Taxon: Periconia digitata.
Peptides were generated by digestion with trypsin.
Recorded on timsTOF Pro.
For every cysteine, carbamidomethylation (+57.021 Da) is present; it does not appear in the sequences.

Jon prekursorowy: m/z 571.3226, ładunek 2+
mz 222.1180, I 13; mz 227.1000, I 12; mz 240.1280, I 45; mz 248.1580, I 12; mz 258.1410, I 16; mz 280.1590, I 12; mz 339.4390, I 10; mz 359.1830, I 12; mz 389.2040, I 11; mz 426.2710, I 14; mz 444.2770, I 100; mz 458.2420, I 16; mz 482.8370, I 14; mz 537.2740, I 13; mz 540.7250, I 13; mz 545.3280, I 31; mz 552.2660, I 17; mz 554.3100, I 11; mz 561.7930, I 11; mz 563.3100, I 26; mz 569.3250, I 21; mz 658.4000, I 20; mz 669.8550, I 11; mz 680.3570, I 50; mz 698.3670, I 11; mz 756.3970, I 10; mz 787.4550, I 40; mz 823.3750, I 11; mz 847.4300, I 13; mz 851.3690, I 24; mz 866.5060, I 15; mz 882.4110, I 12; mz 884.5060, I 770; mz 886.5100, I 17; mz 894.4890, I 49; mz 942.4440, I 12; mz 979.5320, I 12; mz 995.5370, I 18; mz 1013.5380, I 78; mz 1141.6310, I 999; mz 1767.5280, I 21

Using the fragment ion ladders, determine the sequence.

A precursor at m/z 571.3226 with charge 2+ means a neutral mass of 1140.631 Da.

With water plus a proton (19.018) as the starting point, the y ladder from the C-terminus reads:
y2 248.1580: +229.1402 = a gap that fits K + T (order open)
y4 444.2770: +196.1190 = a gap that fits P + V (order open)
y5 545.3280: +101.0510 = T
y6 658.4000: +113.0720 = L/I
y7 787.4550: +129.0550 = E
y8 884.5060: +97.0510 = P
y9 1013.5380: +129.0320 = E
Gap between the last y ion and the whole peptide (MH+): 128.10 = K

The b series goes from the N-terminus, and its starting value is a proton (1.007):
b2 258.1410: +257.1337 = a gap that fits A + W, or E + K, or R + T (order open)
b? 698.3670: +440.2260 = a stretch of undetermined residues
b? 894.4890: +196.1220 = a gap that fits P + V (order open)
b? 995.5370: +101.0480 = T
Mass difference, last b ion to MH+ minus H2O: 128.09 = K

These steps get as far as KEPELT<196.1220>TK, leaving the gaps open. L is written for L/I.

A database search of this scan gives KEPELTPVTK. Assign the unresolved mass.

Gap 196.1220 -> PV (196.121)
Its calculated mass is 1140.639 Da, and the precursor gives 1140.631.

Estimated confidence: confident
Peak identities:
mz,ion
227.1000,internal-EP
248.1580,y2
258.1410,b2
389.2040,b7-H2O^2+
426.2710,y4-H2O
444.2770,y4
545.3280,y5
658.4000,y6
680.3570,b6-H2O
698.3670,b6
787.4550,y7
866.5060,y8-H2O
884.5060,y8
894.4890,b8
995.5370,b9
1013.5380,y9